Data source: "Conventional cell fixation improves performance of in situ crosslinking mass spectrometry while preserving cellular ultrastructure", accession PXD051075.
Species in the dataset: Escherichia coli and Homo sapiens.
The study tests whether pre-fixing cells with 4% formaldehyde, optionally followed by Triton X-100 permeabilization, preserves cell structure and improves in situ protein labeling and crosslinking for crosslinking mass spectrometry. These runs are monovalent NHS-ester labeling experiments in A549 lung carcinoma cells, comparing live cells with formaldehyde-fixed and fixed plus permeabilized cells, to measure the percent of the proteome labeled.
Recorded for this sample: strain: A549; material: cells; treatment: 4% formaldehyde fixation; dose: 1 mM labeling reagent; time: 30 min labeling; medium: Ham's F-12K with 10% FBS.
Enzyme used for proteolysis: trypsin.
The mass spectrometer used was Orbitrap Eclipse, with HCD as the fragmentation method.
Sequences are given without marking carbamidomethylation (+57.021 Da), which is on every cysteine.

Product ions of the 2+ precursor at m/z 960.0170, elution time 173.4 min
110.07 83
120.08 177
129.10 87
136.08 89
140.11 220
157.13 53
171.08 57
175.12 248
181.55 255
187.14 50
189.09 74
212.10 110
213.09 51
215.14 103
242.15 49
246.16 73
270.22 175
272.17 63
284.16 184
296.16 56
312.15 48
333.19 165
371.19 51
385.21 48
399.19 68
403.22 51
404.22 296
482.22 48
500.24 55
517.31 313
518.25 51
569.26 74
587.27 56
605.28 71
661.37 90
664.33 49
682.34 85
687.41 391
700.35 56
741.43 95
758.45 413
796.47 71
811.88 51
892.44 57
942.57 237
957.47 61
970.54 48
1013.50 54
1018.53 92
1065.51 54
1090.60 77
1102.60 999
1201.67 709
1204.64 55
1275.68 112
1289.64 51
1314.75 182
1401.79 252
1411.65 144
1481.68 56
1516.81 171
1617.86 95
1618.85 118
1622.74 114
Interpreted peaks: [(175.12, "y(1) +R"), (246.16, "y(2) +A"), (333.19, "y(3) +S"), (404.22, "y(4) +A"), (517.31, "y(5) +I"), (687.41, "y(7) +GI"), (758.45, "y(8) +A"), (942.57, "y(9) +K(prop)"), (1102.60, "y(10) +C"), (1201.67, "y(11) +V"), (1314.75, "y(12) +L"), (1401.79, "y(13) +S"), (1516.81, "y(14) +D"), (1617.86, "y(15) +T"), (189.09, "b(2) +ST"), (403.22, "b(4) +LT"), (518.25, "b(5) +D"), (605.28, "b(6) +S"), (1289.64, "b(12)"), (741.43, "y(8)-17"), (171.08, "b(2)-18"), (284.16, "b(3)-18"), (385.21, "b(4)-18"), (500.24, "b(5)-18"), (587.27, "b(6)-18"), (700.35, "b(7)-18"), (187.14, "int(TL-28)"), (215.14, "int(TL)"), (242.15, "int(AGI)"), (1618.85, "y(15) iso1")]
First choice: STLTDSLVCK(prop)AGIIASAR - 90%
Modified residues: propionylation on K10; Calculated monoisotopic mass: 1918.0194 Da; Precursor error: +0.0 ppm; Explained intensity: 66%; Bonds covered: 16 of 17; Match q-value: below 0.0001; Protein match: Elongation factor 2 (EEF2, P13639); Residues: 33-50